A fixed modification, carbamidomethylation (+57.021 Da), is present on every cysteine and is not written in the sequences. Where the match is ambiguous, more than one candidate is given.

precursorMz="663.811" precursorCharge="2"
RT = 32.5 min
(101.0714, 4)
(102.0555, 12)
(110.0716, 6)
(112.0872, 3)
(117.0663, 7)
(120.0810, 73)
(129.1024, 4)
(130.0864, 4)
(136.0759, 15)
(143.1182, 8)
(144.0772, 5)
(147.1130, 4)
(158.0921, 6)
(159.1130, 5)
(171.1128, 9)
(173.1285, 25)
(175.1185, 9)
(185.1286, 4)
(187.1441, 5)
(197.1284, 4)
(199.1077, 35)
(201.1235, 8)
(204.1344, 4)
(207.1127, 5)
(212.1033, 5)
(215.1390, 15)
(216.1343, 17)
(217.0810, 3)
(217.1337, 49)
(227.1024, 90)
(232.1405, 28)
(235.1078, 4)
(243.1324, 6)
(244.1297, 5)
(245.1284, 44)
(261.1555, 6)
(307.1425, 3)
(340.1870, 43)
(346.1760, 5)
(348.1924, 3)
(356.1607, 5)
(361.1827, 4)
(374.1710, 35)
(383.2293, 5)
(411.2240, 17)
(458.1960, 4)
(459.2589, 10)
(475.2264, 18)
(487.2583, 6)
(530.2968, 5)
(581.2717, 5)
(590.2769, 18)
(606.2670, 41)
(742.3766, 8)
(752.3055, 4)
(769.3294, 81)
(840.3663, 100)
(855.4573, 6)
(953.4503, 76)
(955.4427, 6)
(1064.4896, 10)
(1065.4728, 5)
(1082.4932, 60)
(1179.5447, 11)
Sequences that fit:
1. FPELAYMNEGR (prob. 0.99)
PTMs: none
Elemental formula: C59H87N15O18S
Intensity explained: 85%
Cleavages seen: 10 of 10
Order not fixed by the main ion series: none
Interpreted peaks: y1 = 175.1185 | y2 = 232.1405 | y3 = 361.1827 | y4 = 475.2264 | y5 = 606.2670 | y6 = 769.3294 | y7 = 840.3663 | y8 = 953.4503 | y9 = 1082.4932 | y10 = 1179.5447 | y10²⁺ = 590.2769 | b2 = 245.1284 | b3 = 374.1710 | b4 = 487.2583 | y1-NH3 = 158.0921 | y4-NH3 = 458.1960 | y6-NH3 = 752.3055 | y9-H2O = 1064.4896 | y9-NH3 = 1065.4728 | y10-H2O²⁺ = 581.2717 | b3-H2O = 356.1607 | a2 = 217.1337 | a3 = 346.1760 | a4 = 459.2589 | internal-LA = 185.1286 | internal-PE-CO = 199.1077 | internal-AY-CO = 207.1127 | internal-EL-CO = 215.1390 | internal-PE = 227.1024 | internal-AY = 235.1078 | internal-EL = 243.1324 | internal-PEL = 340.1870 | internal-LAY = 348.1924 | internal-PELA = 411.2240 | E immonium = 102.0555 | R-NH3 immonium = 112.0872 | F immonium = 120.0810 | Y immonium = 136.0759

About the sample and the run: Cleavage enzyme: trypsin. MS instrument: Q Exactive | fragmentation: HCD.